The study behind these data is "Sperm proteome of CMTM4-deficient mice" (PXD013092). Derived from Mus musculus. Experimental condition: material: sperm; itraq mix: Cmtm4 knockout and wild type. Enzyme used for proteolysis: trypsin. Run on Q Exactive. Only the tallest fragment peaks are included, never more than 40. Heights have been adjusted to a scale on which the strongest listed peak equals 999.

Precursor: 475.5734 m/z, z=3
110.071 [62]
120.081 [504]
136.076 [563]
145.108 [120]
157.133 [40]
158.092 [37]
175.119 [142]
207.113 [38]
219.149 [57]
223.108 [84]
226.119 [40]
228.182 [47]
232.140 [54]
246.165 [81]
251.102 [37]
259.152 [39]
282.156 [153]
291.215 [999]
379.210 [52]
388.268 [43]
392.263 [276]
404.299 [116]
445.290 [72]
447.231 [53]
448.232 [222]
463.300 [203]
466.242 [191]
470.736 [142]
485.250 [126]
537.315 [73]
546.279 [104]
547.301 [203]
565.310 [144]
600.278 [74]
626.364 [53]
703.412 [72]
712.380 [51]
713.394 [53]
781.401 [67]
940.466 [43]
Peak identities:
| m/z | ion |
|---|---|
| 175.119 | y1 |
| 485.250 | y3 |
| 600.278 | y4 |
| 282.156 | b3(2+) |
| 940.466 | b6 |
| 470.736 | b6(2+) |
| 158.092 | y1-NH3 |
| 546.279 | b3-NH3 |
| 120.081 | immonium F |
| 136.076 | immonium Y |
| 145.108 | tag ion |
Leading candidate: (itraq4)-FRDVYDYFR
Reliability: high
Elemental formula: C65[13C]3H93N16[15N]O17
Theoretical neutral mass: 1423.7006 Da
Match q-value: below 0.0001
Order not fixed by the main ion series: F1-D3, V4-Y5, Y7-F8